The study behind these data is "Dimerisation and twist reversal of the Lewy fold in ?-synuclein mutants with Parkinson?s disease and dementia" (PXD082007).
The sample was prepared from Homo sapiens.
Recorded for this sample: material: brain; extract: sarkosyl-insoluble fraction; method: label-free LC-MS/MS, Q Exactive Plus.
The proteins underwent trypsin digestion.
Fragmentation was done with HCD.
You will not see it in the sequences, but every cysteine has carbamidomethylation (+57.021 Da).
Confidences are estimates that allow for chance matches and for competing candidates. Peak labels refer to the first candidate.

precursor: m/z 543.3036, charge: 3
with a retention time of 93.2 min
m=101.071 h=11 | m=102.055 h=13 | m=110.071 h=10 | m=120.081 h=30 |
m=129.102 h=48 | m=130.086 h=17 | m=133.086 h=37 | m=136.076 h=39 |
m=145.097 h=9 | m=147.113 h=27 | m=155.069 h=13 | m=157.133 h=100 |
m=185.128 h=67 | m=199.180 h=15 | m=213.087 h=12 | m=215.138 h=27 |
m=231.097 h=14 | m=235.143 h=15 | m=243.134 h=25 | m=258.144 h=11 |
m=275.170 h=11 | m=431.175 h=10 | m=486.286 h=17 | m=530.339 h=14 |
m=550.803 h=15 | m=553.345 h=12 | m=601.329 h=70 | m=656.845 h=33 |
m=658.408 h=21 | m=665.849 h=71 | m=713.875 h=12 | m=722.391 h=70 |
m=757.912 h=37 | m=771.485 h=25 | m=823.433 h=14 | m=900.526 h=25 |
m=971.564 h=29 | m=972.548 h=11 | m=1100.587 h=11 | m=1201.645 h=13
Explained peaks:
- 147.11: y1 +K
- 275.17: y2 +Q
- 530.34: y4 +RV
- 658.41: y5 +Q
- 771.49: y6 +L
- 900.53: y7 +E
- 971.56: y8 +A
- 486.29: y8²⁺
- 1100.59: y9 +E
- 550.80: y9²⁺
- 1201.65: y10 +T
- 601.33: y10²⁺
- 665.85: y11²⁺ +E
- 722.39: y12²⁺ +I
- 757.91: y13²⁺ +A
- 185.13: b2 +LA
- 129.10: y1-H2O
- 130.09: y1-NH3
- 258.14: y2-NH3
- 656.85: y11-H2O²⁺
- 713.88: y12-NH3²⁺
- 157.13: a2
- 213.09: ET-H2O internal
- 215.14: IE-CO internal
- 231.10: ET internal
- 243.13: IE internal
- 431.18: ETEA internal
- 101.07: imm(Q)
- 102.06: imm(E)
Candidate: LAIETEAELQRVQK, probability 99%
Chemical formula: C70H122N20O24
Calculated mass: 1626.8941 Da
Precursor mass error: -3.1 ppm
Bonds covered: 12 of 13
From protein: Major vault protein (MVP, Q14764)
Measured neutral mass: 1626.889 Da
Residues the ladder does not order: R11-V12